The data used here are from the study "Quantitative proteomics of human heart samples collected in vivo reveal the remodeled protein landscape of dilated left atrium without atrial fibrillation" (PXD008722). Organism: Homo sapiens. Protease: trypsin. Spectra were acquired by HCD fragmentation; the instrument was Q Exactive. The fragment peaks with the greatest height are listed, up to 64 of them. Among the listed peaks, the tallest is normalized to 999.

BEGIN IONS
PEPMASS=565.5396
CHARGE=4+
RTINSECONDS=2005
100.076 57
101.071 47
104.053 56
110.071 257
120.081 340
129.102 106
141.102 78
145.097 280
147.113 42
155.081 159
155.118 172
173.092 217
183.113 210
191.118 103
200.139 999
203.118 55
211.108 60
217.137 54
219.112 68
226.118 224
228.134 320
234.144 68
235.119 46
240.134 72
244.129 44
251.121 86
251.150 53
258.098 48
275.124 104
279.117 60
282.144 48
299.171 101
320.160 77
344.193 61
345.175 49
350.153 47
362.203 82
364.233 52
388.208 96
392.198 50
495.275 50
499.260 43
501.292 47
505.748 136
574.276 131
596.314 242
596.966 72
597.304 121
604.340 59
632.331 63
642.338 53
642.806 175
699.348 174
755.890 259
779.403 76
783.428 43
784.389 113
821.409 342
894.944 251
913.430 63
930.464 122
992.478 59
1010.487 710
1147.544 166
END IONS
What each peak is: 147.113 -> y1 +K, 234.144 -> y2 +S, 362.203 -> y3 +Q, 499.260 -> y4 +H, 596.314 -> y5 +P, 784.389 -> y7 +ST, 913.430 -> y8 +E, 1010.487 -> y9 +P, 505.748 -> y9++, 1147.544 -> y10 +H, 574.276 -> y10++, 642.806 -> y11++ +H, 699.348 -> y12++ +I, 755.890 -> y13++ +I, 821.409 -> y14++ +M, 894.944 -> y15++ +F, 596.966 -> y15+++, 930.464 -> y16++ +A, 228.134 -> b2 +NL, 299.171 -> b3 +A, 129.102 -> y1-H2O, 344.193 -> y3-H2O, 345.175 -> y3-NH3, 173.092 -> y3-NH3++, 992.478 -> y9-H2O, 211.108 -> b2-NH3, 282.144 -> b3-NH3, 200.139 -> a2, 191.118 -> int(AF-CO), 219.112 -> int(AF), 226.118 -> int(ATA-H2O), 235.119 -> int(HP), 244.129 -> int(ATA), 251.121 -> int(FM-CO), 251.150 -> int(IH), 275.124 -> int(HH), 279.117 -> int(FM), 320.160 -> int(TAF), 350.153 -> int(AFM), 364.233 -> int(IIH), 388.208 -> int(IHH), 392.198 -> int(FMI), 495.275 -> int(MIIH), 501.292 -> int(IIHH), 101.071 -> imm Q, 104.053 -> imm M, 110.071 -> imm H, 120.081 -> imm F, 597.304 -> y15+++ isotope
Match: NLATAFMIIHHPESTPHQSK (confidence 99%)
Chemical formula: C100H155N29O29S | Monoisotopic mass: 2258.1266 Da | Protein match: Beta-taxilin (TXLNB, Q8N3L3) | Residues: 502-521 | Taxon: Homo sapiens | Residues whose order the peaks leave open: N1-L2, S14-T15